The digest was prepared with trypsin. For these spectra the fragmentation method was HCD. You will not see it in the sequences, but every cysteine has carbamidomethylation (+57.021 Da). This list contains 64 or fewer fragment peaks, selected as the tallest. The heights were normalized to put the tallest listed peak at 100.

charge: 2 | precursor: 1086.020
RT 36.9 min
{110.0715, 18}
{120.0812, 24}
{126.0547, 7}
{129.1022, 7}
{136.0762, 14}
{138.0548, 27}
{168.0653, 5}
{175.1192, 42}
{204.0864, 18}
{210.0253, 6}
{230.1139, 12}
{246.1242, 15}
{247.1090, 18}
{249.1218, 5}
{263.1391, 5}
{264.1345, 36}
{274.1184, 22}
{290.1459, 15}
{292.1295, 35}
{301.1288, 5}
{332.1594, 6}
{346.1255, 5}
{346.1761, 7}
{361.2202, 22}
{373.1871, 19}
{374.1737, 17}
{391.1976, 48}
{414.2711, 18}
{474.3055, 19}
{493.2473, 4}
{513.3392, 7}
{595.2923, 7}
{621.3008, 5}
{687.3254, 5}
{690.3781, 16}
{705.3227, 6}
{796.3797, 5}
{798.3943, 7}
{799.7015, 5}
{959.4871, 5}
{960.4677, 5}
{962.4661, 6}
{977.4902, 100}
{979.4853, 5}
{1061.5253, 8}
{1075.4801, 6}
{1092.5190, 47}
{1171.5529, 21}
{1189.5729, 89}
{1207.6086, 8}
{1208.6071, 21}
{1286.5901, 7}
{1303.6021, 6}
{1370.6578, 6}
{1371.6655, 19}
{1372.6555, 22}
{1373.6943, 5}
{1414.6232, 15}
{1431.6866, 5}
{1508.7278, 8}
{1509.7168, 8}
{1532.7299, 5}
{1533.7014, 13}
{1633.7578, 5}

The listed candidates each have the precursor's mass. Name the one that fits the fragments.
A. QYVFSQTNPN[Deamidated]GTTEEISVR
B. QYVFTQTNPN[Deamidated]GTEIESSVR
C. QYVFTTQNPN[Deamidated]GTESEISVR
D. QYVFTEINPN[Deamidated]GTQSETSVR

Option C: QYVFTTQNPN[Deamidated]GTESEISVR. Matched b and y ions: 6 for A, 12 for B, 14 for C and 7 for D.

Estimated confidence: 99%
Assigned peaks:
imm. F 120.0812
imm. Y 136.0762
y1 175.1192
int. TQ 230.1139
int. FT 249.1218
int. YV 263.1391
a2 264.1345
b2-H2O 274.1184
b2 292.1295
int. ESE 346.1255
y3 361.2202
b3-H2O 373.1871
b3-NH3 374.1737
b3 391.1976
y4 474.3055
y11²⁺ 595.2923
b5-H2O 621.3008
y6 690.3781
y9-H2O 959.4871
y9-NH3 960.4677
y9 977.4902
y10-NH3 1075.4801
y10 1092.5190
y11-H2O 1171.5529
y11 1189.5729
y12-NH3 1286.5901
y12 1303.6021
y13 1431.6866
y14 1532.7299
y15 1633.7578